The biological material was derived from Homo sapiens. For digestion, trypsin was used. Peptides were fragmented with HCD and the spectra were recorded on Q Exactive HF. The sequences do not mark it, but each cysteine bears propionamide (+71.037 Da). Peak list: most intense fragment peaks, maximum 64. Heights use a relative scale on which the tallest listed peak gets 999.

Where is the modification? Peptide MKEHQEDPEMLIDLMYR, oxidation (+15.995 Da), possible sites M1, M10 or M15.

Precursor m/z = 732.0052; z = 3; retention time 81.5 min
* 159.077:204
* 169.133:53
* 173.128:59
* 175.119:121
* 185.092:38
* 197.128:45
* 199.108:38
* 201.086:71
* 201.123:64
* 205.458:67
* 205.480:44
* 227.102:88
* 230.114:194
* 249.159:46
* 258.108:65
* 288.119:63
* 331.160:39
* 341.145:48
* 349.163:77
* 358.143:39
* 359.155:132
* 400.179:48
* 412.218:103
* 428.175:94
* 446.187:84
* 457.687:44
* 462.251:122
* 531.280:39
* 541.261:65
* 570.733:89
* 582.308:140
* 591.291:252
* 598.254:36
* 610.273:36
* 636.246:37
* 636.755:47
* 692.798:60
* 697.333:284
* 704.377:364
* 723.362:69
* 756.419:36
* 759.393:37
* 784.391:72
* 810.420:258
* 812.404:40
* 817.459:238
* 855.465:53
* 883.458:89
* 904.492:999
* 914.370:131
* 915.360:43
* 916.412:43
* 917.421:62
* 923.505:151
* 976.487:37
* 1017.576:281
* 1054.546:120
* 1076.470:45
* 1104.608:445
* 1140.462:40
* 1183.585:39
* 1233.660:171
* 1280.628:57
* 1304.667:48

The position is M1, as in M(ox)KEHQEDPEMLIDLMYR. The evidence from b9²⁺ at 570.733, b7 at 914.370 and y8 at 1054.546 fits M1 and not M10. Looking at y4 at 582.308, y6 at 810.420 and y7 at 923.505, the match is with M1, not with M15.

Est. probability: 99%
Ions assigned: 175.119 y1, 358.143 int(PEM), 400.179 b6²⁺, 457.687 b7²⁺, 462.251 y7²⁺, 570.733 b9²⁺, 582.308 y4, 636.246 b10²⁺, 692.798 b11²⁺, 697.333 y5, 810.420 y6, 914.370 b7, 923.505 y7, 1054.546 y8, 1076.470 b9-CH4SO, 1140.462 b9, 1183.585 y9, 1280.628 y10